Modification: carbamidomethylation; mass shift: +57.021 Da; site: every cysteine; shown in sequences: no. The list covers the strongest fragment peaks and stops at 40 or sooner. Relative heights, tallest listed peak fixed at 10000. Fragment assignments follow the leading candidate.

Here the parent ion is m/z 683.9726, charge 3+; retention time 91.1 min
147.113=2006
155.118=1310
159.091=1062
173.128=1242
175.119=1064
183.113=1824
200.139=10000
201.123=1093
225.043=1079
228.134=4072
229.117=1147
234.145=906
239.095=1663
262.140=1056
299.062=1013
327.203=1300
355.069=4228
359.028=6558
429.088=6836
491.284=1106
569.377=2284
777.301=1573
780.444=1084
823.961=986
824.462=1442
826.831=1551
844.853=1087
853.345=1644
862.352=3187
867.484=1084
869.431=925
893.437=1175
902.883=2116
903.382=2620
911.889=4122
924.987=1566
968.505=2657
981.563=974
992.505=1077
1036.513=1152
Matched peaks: 147.113 y1+, 777.301 y15++, 826.831 y16++, 862.352 y17++, 911.889 y18++, 228.134 b2+, 327.203 b3+, 853.345 y17-H2O++, 902.883 y18-H2O++, 903.382 y18-NH3++, 200.139 a2+
Putative peptide: NIVAVGAGFCDGLGFGDNTK, carrying a calcium ion in place of two protons (+37.947 Da) at an undetermined site - 0.40; else something unlisted - 0.60
Measured neutral mass: 2048.896 Da

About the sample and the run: Taxon: Mus musculus. The sample: strain: C57BL/6; material: jejunum enterocytes. Proteins were cut into peptides with trypsin. The spectra were recorded with HCD fragmentation.